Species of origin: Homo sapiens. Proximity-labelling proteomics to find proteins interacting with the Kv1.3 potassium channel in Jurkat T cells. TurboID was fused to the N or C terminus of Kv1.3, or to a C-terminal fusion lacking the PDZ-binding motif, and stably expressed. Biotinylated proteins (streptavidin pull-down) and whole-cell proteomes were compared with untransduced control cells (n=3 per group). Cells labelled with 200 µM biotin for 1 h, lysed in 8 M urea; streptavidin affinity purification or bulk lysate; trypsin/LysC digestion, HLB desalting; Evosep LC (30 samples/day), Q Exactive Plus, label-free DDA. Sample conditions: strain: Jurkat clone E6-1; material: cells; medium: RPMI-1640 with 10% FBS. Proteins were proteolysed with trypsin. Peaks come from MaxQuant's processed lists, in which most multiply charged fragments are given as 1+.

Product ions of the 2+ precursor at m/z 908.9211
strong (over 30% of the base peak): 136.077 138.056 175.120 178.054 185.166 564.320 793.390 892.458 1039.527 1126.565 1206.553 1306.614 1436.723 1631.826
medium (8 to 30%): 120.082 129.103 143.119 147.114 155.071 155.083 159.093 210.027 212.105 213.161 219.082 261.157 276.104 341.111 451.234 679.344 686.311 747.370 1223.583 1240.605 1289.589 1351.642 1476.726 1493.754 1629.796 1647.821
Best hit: QDNLEIDEIEDENIK - possible
Labelled peaks:
129.103	y1-H2O
341.111	b3-NH3
147.114	y1